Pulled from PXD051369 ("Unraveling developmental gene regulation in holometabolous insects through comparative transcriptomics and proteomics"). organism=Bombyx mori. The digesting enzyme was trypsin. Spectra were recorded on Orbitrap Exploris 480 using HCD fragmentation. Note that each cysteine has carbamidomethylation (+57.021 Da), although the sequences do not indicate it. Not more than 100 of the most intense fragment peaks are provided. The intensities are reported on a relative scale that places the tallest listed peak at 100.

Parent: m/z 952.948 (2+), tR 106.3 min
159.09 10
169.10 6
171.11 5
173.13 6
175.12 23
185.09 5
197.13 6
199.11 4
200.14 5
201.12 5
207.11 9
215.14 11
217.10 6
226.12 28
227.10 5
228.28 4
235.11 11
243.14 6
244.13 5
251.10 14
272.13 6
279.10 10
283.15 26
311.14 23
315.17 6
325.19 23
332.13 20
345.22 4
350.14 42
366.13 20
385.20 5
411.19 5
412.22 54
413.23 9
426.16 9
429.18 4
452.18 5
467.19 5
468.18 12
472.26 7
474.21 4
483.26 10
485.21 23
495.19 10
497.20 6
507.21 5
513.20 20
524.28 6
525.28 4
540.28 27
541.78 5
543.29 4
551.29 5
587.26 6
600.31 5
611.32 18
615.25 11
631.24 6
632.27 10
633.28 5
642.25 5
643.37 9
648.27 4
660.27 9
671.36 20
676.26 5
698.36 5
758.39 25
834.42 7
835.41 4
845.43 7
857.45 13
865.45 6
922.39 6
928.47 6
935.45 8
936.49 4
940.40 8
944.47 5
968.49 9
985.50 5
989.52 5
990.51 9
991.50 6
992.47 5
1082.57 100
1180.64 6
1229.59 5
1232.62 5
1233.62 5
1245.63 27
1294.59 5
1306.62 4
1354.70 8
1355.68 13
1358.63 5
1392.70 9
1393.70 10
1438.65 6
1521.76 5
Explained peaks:
- y2, 244.13
- y3, 315.17
- y4, 412.22
- y5, 483.26
- y6, 540.28
- y7, 611.32
- y8, 758.39
- y9, 857.45
- y11, 1082.57
- y11(2+), 541.78
- y12, 1245.63
- y13, 1392.70
- b2, 235.11
- b3, 350.14
- b4, 513.20
- b5, 660.27
- b10, 1294.59
- y2-H2O, 226.12
- y2-NH3, 227.10
- y10-NH3, 968.49
- b2-H2O, 217.10
- b3-H2O, 332.13
- b4-H2O, 495.19
- b5-H2O, 642.25
- a2, 207.11
- a4, 485.21
- internal AP, 169.10
- internal DY-CO, 251.10
- internal DY, 279.10
- internal YF-CO, 283.15
- internal YF, 311.14
- internal PQV, 325.19
- internal SDY, 366.13
- internal DYF, 426.16
- internal PQVF, 472.26
- internal YFY, 474.21
- internal PQVFA, 543.29
- internal PQVFAG, 600.31
- y13 13C, 1393.70
Top candidate: FSDYFYPQVFAGAPAD(-18.01)K
Estimated confidence: strong, 90%
Formula: C93H121N19O25 | Share of listed intensity explained: 62% | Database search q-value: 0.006 | Order not shown by the fragments: F1-S2, P7-Q8, D16-K17